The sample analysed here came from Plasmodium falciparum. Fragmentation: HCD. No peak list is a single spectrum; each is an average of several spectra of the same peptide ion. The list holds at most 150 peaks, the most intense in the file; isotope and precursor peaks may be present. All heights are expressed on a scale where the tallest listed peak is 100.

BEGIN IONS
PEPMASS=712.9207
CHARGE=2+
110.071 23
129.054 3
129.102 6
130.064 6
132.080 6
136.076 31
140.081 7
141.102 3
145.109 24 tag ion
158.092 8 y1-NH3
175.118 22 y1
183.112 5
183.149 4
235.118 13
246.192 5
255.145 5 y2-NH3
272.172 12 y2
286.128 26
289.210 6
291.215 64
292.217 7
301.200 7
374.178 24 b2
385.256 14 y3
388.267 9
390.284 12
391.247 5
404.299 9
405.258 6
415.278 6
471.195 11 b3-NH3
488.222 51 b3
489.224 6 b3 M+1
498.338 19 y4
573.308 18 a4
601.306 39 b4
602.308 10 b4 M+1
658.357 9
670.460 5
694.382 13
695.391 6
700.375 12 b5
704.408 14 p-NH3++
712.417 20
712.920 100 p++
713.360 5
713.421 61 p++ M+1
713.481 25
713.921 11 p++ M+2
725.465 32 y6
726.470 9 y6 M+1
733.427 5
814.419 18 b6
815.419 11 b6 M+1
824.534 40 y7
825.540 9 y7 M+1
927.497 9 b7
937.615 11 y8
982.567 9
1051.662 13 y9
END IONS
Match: (+144.10)-NDNIVNILLPR (99%)
Molecular formula: C60[13C]3H109N18[15N]O18 | Monoisotopic mass: 1423.8269 Da | Bond coverage: 9 of 10 | Order not shown by the fragments: N1-D2